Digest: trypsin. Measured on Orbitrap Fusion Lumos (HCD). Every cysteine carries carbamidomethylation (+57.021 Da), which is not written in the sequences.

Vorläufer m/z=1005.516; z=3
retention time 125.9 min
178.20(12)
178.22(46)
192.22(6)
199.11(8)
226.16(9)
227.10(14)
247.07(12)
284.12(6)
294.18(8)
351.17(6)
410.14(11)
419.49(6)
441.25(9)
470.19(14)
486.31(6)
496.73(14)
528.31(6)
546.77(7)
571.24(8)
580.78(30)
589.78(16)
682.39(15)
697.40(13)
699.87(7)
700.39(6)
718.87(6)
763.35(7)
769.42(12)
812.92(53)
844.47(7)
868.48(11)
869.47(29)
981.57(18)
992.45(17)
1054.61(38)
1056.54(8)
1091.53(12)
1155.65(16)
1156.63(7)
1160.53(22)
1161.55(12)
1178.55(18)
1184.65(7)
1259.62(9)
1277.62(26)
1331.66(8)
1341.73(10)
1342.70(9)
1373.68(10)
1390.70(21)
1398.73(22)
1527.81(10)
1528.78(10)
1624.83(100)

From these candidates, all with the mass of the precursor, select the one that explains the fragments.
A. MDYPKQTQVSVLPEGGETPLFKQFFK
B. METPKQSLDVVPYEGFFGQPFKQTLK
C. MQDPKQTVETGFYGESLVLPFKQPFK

MDYPKQTQVSVLPEGGETPLFKQFFK, listed as A. Per candidate, the matched b and y ions number 23 for A, 0 for B and 2 for C.

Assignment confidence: 99%
Identified fragments:
mz,ion
294.18,y2
441.25,y3
697.40,y5
844.47,y6
1054.61,y8
1155.65,y9
1341.73,y11
1398.73,y12
699.87,y12 2+
1527.81,y13
1624.83,y14
812.92,y14 2+
869.47,y15 2+
247.07,b2
410.14,b3
763.35,b6
992.45,b8
496.73,b8 2+
1091.53,b9
1178.55,b10
589.78,b10 2+
1277.62,b11
1390.70,b12
1160.53,b10-H2O
580.78,b10-H2O 2+
1259.62,b11-H2O
1373.68,b12-NH3
199.11,int TP
226.16,int PK
227.10,int PE
284.12,int PEG
470.19,int PEGGE
486.31,int PLFK
682.39,int PKQTQV